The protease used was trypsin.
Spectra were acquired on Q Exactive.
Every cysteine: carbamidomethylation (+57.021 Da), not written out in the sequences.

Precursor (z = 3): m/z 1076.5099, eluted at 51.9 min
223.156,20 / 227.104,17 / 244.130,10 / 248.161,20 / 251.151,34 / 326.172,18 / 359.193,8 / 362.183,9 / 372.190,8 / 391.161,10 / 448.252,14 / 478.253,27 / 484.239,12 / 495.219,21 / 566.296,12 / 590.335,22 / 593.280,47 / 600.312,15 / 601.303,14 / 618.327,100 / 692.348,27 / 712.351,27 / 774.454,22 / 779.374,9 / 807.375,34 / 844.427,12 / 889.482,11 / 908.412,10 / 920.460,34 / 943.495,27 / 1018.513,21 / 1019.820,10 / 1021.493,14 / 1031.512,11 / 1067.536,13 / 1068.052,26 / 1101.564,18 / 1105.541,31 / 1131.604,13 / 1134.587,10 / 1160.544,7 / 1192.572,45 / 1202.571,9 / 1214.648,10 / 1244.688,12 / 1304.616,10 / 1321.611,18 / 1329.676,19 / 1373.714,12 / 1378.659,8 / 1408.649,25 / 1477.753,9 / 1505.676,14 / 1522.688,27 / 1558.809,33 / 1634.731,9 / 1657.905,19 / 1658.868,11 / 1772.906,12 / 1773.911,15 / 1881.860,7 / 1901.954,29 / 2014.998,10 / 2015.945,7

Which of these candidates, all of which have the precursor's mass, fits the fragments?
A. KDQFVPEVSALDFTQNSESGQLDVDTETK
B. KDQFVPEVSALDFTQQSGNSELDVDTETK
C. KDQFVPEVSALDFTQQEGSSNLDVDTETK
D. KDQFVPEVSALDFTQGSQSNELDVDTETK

The peptide is KDQFVPEVSALDFTQNSESGQLDVDTETK (A). b and y ions with a match: 19 for A, 16 for B, 16 for C and 17 for D.

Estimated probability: 0.99
Identified fragments: b2-NH3 227.104; b2 244.130; y2 248.161; int VPE 326.172; y3-H2O 359.193; b3 372.190; int DQF 391.161; y4 478.253; int PEVSA 484.239; a5 590.335; y5 593.280; b5-H2O 600.312; b5-NH3 601.303; b5 618.327; y6 692.348; y7 807.375; b7 844.427; y8 920.460; b8 943.495; b10 1101.564; y10 1105.541; y11 1192.572; b22-NH3^2 1202.571; b11 1214.648; y12 1321.611; b12 1329.676; y13 1408.649; y14-NH3 1505.676; y14 1522.688